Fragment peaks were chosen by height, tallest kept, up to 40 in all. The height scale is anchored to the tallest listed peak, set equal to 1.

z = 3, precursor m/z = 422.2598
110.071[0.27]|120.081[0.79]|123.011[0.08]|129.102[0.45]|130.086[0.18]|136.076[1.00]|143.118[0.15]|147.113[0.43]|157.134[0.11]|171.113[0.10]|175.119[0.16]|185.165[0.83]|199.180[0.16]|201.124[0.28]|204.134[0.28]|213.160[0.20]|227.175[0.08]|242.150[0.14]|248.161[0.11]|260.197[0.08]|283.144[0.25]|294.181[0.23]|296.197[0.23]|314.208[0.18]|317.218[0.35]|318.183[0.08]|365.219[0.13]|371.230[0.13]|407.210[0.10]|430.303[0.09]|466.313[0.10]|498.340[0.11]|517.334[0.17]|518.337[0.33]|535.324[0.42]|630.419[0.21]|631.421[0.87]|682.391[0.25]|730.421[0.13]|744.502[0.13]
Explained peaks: y1-H2O at 129.102, y1 at 147.113, immonium H at 110.071, y1-NH3 at 130.086, a2 at 143.118, y2 at 248.161, b2 at 171.113
Top hit: LGVHLGVLLDTK - high, 90%
PTMs: none
Monoisotopic mass: 1263.7551 Da
Explained intensity: 16%
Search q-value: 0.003
Measured neutral mass: 1263.758 Da

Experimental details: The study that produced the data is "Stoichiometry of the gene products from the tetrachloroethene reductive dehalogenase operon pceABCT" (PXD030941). Proteins were digested with trypsin. Acquisition was done on Orbitrap Exploris 480.